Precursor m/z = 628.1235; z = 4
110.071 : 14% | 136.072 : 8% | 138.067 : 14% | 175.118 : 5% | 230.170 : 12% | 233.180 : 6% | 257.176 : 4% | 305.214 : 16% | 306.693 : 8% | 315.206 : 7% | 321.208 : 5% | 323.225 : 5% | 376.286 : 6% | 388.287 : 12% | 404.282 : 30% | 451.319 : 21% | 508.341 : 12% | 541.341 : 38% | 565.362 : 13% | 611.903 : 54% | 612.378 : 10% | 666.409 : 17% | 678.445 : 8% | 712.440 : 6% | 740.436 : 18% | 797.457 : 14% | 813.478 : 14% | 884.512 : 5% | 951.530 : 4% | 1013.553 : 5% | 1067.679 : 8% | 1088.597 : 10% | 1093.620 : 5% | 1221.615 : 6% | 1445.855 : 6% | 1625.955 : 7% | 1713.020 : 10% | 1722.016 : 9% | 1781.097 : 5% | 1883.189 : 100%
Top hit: (tmtpro)-VHAQGPGLK(tmtpro)EAFTNK(tmtpro)
Est. probability: 0.99
Competing matches: none
Modified residues: a TMTpro tag on the N-terminus, a TMTpro tag on K9 and a TMTpro tag on K15
Chemical formula: C95[13C]21H188N24[15N]6O30
Calculated mass: 2508.4634 Da
Error: +0.6 ppm
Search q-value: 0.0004
Observed mass: 2508.465 Da
Order taken from the database: P6-G7
Interpreted peaks:
- 110.071: imm H
- 305.214: whole tag
- 306.693: b3 2+
- 376.286: a1
- 404.282: b1
- 451.319: y1
- 541.341: b2
- 565.362: y2
- 612.378: b3
- 666.409: y3
- 712.440: a4
- 740.436: b4
- 797.457: b5
- 813.478: y4
- 884.512: y5
- 951.530: b7
- 1013.553: y6
- 1445.855: y7
- 1625.955: b10
- 1713.020: y10

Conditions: This sample is of Mus musculus origin. Sample details: strain: C57BL/6J; genotype: wild type; mixed in run: ages 6, 15, 24 and 30 months. Proteins were subjected to digestion with trypsin. Mass spectrometer: Orbitrap Fusion Lumos.